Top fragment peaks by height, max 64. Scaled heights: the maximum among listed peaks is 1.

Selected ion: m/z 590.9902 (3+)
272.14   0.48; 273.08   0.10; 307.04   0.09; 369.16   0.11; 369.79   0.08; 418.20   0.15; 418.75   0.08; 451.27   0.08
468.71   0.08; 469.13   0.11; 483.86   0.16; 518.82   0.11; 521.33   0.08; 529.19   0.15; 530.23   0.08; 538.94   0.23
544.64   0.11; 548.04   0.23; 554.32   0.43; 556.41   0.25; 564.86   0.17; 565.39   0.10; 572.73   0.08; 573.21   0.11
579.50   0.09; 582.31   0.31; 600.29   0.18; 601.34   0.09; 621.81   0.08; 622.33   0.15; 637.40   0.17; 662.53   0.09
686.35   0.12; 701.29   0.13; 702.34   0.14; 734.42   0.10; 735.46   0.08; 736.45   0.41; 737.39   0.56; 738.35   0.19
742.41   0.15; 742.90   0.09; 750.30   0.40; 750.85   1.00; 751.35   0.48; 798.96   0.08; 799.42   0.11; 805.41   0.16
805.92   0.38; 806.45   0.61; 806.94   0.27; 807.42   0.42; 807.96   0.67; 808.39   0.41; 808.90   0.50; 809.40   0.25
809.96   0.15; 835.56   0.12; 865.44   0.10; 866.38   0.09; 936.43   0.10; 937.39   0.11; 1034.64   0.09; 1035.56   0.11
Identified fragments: 272.14 -> y2+ +PR, 529.19 -> y4+ +QE, 600.29 -> y5+ +A, 737.39 -> y6+ +H, 865.44 -> y7+ +Q, 936.43 -> y8+ +A, 468.71 -> y8++, 1035.56 -> y9+ +V, 637.40 -> b4+, 736.45 -> b5+ +V, 835.56 -> b6+ +V, 1034.64 -> b8+ +AQ, 622.33 -> b10++ +HA, 686.35 -> b11++ +Q, 750.85 -> b12++ +E, 799.42 -> b13++ +P, 582.31 -> y5-H2O+, 601.34 -> y5+ 13C, 738.35 -> y6+ 13C
Best hit: (+304.21)-AFGGVVAQHAQEPR (confidence 99%)
Elemental formula: C72[13C]7H124N22[15N]2O22
Theoretical neutral mass: 1769.9498 Da
Error: -0.6 ppm
Bond coverage: 10 of 13
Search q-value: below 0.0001
Organism: Streptomyces formicae
Order taken from the database: A1-G4

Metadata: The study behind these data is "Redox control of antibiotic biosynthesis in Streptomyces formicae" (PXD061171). Taxonomy: Streptomyces formicae. Recorded for this sample: material: whole-cell biomass; medium: SFM agar; time: 5 days growth. Proteolysis: trypsin. Run on Orbitrap Eclipse, fragmented with CID. The fragment scans are low resolution (about ±0.5 m/z).